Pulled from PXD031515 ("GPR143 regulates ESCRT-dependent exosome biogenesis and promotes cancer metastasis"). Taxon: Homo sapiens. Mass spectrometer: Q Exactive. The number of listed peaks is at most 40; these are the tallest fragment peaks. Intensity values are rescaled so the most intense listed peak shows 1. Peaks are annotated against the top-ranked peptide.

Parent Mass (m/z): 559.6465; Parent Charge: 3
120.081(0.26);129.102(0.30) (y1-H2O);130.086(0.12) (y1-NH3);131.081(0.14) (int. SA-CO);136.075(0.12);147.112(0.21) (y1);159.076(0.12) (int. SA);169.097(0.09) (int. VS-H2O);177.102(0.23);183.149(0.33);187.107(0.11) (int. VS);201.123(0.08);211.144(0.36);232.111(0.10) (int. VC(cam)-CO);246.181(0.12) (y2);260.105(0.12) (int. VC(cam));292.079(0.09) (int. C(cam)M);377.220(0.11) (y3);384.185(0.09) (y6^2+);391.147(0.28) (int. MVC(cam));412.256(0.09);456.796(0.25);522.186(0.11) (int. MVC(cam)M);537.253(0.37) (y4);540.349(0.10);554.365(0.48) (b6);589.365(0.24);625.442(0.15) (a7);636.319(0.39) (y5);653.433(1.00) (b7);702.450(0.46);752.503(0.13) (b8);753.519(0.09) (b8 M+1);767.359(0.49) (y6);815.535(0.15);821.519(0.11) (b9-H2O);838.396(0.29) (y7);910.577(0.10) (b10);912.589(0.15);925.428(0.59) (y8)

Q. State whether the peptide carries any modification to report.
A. The answer is yes: carbamidomethylation on C13.

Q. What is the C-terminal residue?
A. Lysine, i.e. K.

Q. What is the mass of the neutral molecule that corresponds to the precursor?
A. 1675.918 Da = 3 × (m/z − 1.00728).

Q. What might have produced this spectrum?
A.
* KLLAAGVVSAMVC(cam)MVK (0.99)

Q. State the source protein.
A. Protein unc-45 homolog A (UNC45A, Q9H3U1), residues 638 to 653.

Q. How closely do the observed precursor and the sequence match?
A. Expected m/z 559.6469; deviation -0.6 ppm.